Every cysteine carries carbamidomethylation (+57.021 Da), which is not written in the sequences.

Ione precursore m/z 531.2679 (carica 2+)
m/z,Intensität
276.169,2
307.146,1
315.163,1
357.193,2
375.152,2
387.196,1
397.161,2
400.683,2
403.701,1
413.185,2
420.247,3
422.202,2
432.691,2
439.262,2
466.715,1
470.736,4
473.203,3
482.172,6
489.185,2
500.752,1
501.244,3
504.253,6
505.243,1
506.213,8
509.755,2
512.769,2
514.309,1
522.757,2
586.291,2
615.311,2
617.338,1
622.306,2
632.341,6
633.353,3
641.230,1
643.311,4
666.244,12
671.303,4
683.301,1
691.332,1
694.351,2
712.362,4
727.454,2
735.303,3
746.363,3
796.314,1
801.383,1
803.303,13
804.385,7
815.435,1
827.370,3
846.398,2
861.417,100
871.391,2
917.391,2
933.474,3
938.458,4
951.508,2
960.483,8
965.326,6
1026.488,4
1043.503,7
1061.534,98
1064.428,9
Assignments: 276.169 -> y2 +TR, 504.253 -> y5 +NGG, 632.341 -> y6 +K, 804.385 -> y8 +GD, 861.417 -> y9 +G, 960.483 -> y10 +V, 315.163 -> b4, 615.311 -> y6-NH3, 422.202 -> y9-H2O 2+, 522.757 -> precursor-NH3 2+, 1061.534 -> precursor
Suggested sequence: TVGGDKNGGTR - 99%
PTMs: none
Chemical formula: C41H72N16O17
Calculated mass: 1060.5261 Da
Error: -4.6 ppm
Share of listed intensity explained: 59%
Bonds covered: 7 of 10
Taxon: Mus musculus
Stretches of unproven order: N7-G9, T10-R11

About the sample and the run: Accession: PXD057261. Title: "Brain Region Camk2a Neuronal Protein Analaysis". The sample was prepared from Mus musculus. For digestion, trypsin was used. Instrument used: timsTOF Pro.